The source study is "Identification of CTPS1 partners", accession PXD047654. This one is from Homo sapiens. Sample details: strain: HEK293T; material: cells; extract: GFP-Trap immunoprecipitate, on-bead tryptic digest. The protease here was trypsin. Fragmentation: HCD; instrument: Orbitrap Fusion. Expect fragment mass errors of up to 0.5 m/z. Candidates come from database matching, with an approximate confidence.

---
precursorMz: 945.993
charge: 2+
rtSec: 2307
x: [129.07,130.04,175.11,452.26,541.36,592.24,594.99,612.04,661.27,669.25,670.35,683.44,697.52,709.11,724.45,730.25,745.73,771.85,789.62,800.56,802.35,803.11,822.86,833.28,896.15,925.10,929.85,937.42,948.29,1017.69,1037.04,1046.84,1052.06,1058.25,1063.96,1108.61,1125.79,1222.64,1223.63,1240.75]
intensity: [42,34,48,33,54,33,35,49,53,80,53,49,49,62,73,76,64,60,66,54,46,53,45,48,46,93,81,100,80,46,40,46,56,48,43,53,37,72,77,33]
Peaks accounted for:
175.11 → y1
541.36 → b5
612.04 → y13^2+
669.25 → b6
730.25 → y7
937.42 → precursor-18^2+
1017.69 → b10
1125.79 → y12
1222.64 → y13
Top candidate: (ac)-ASPSRQPPPGGSGLLQGSR
Posterior probability: 0.90
Other candidates: n/a
Modifications: acetylation on the N-terminus
Monoisotopic mass: 1889.9708 Da
Cleavages seen: 6 of 18
Organism: Homo sapiens
Neutral mass: 1889.971 Da
Residues whose order the peaks leave open: A1-R5, P8-G10, G11-S12, G13-S18